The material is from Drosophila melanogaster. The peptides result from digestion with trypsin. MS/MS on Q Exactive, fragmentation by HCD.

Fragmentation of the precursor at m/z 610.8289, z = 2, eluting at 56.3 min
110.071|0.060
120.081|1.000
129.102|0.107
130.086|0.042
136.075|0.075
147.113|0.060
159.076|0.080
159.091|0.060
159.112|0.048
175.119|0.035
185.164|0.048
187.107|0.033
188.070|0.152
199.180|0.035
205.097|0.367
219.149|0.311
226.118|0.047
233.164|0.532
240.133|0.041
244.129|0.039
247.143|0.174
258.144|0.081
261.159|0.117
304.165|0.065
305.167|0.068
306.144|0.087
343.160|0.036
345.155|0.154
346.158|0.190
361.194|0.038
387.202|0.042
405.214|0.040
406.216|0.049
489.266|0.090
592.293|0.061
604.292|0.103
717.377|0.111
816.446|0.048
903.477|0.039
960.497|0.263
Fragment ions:
| m/z | ion |
|---|---|
| 147.113 | y1 |
| 489.266 | y4 |
| 604.292 | y5 |
| 717.377 | y6 |
| 816.446 | y7 |
| 903.477 | y8 |
| 960.497 | y9 |
| 261.159 | b2 |
| 405.214 | b4 |
| 129.102 | y1-H2O |
| 130.086 | y1-NH3 |
| 258.144 | y2-H2O |
| 387.202 | b4-H2O |
| 233.164 | a2 |
| 159.112 | int. SV-CO |
| 187.107 | int. SV |
| 226.118 | int. GSV-H2O |
| 244.129 | int. GSV |
| 343.160 | int. IDN |
| 120.081 | imm F |
Best candidate: FLGSVIDNVEK (confidence 99%)
Mods: none | Error: -1.3 ppm | Cleavages seen: 7 of 10 | Measured neutral mass: 1219.643 Da